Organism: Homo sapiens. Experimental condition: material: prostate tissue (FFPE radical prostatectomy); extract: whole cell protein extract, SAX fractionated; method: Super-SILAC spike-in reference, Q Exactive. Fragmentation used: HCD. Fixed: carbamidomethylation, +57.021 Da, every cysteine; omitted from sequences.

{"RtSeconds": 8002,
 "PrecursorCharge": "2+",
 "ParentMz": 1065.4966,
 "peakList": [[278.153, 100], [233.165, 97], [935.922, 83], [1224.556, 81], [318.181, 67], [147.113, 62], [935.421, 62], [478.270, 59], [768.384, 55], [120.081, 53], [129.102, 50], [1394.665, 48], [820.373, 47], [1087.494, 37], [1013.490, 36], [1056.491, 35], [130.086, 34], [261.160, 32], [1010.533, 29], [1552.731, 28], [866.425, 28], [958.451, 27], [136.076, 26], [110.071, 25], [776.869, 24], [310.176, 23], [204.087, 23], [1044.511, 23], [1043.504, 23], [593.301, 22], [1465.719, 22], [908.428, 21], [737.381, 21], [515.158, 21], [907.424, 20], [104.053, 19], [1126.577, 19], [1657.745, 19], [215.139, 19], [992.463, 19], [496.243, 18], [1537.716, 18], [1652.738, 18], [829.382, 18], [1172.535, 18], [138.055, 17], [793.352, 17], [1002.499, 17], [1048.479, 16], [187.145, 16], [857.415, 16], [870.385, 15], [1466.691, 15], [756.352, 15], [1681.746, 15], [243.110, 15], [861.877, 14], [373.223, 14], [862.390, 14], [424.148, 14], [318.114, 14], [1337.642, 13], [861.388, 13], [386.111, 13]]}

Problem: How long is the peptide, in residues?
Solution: Its length is 19 residues.

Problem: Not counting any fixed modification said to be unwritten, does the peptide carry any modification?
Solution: Yes, the peptide bears deamidation on N15.

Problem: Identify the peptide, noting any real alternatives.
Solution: FIGMESAGIHETTYN[Deamidated]SIMK [0.99]

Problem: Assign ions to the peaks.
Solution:
- 104.053: imm. M
- 110.071: imm. H
- 120.081: imm. F
- 129.102: y1-H2O+
- 130.086: y1-NH3+
- 136.076: imm. Y
- 147.113: y1+
- 233.165: a2+
- 261.160: b2+
- 278.153: y2+
- 318.114: int(GME)
- 318.181: b3+
- 478.270: y4+
- 593.301: y5+
- 756.352: y6+
- 776.869: y14++
- 793.352: b8+
- 857.415: y7+
- 861.388: b16-H2O++
- 861.877: b16-NH3++
- 870.385: b16++
- 935.421: y17++
- 935.922: y17++ isotope
- 958.451: y8+
- 992.463: b18++
- 1043.504: b10+
- 1044.511: b10+ isotope
- 1056.491: precursor-H2O++
- 1087.494: y9+
- 1172.535: b11+
- 1224.556: y10+
- 1337.642: y11+
- 1394.665: y12+
- 1465.719: y13+
- 1537.716: b14+
- 1552.731: y14+
- 1652.738: b15+
- 1681.746: y15+

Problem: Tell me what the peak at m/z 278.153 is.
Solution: The peak at m/z 278.153 is y2+: the last 2 residues (MK), charge 1+.

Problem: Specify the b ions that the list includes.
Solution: b2, b3, b8, b10, b11, b14, b15, b16 and b18.

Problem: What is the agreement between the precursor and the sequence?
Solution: The error is -1.1 ppm, given a calculated m/z of 1065.4977.